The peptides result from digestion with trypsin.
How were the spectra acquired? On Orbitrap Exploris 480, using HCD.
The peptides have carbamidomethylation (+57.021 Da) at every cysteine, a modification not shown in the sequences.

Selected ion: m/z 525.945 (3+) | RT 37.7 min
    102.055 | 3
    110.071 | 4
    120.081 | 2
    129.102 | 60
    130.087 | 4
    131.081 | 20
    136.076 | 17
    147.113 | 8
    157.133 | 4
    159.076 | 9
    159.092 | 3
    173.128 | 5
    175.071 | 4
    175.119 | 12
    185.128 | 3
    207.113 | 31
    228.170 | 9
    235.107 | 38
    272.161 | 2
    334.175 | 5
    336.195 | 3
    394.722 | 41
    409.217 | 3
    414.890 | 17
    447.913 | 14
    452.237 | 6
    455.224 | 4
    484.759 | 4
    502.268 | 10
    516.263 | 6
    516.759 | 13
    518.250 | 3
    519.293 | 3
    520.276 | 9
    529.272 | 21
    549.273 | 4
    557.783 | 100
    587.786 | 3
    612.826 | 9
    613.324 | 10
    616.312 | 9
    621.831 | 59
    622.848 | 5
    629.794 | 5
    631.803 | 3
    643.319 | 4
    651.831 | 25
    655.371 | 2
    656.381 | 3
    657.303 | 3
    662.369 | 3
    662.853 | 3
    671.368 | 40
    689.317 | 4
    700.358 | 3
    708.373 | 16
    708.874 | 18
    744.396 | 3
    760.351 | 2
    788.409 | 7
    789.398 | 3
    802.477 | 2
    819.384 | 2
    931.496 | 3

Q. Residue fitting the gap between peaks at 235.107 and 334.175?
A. A residue mass of 99.068, that of valine (V), matches the observed gap of 99.068.

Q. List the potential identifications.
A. AYVKGPGN[Deamidated]GRESAIR - 0.98

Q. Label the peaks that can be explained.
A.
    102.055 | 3 E immonium
    110.071 | 4 n/a
    120.081 | 2 n/a
    129.102 | 60 n/a
    130.087 | 4 n/a
    131.081 | 20 int. SA-CO
    136.076 | 17 Y immonium
    147.113 | 8 n/a
    157.133 | 4 int. AI-CO
    159.076 | 9 int. SA
    159.092 | 3 n/a
    173.128 | 5 n/a
    175.071 | 4 n/a
    175.119 | 12 y1
    185.128 | 3 int. AI
    207.113 | 31 a2
    228.170 | 9 int. VK
    235.107 | 38 b2
    272.161 | 2 int. SAI
    334.175 | 5 b3
    336.195 | 3 n/a
    394.722 | 41 y7 2+
    409.217 | 3 n/a
    414.890 | 17 y12 3+
    447.913 | 14 y13 3+
    452.237 | 6 y8 2+
    455.224 | 4 n/a
    484.759 | 4 n/a
    502.268 | 10 b5-NH3
    516.263 | 6 n/a
    516.759 | 13 n/a
    518.250 | 3 n/a
    519.293 | 3 b5
    520.276 | 9 parent-NH3 3+
    529.272 | 21 y10 2+
    549.273 | 4 y11-NH3 2+
    557.783 | 100 y11 2+
    587.786 | 3 n/a
    612.826 | 9 y12-H2O 2+
    613.324 | 10 y12-H2O 2+ iso1
    616.312 | 9 n/a
    621.831 | 59 y12 2+
    622.848 | 5 n/a
    629.794 | 5 n/a
    631.803 | 3 n/a
    643.319 | 4 n/a
    651.831 | 25 n/a
    655.371 | 2 n/a
    656.381 | 3 n/a
    657.303 | 3 n/a
    662.369 | 3 n/a
    662.853 | 3 y13-NH3 2+
    671.368 | 40 y13 2+
    689.317 | 4 n/a
    700.358 | 3 n/a
    708.373 | 16 n/a
    708.874 | 18 n/a
    744.396 | 3 n/a
    760.351 | 2 n/a
    788.409 | 7 n/a
    789.398 | 3 n/a
    802.477 | 2 n/a
    819.384 | 2 n/a
    931.496 | 3 n/a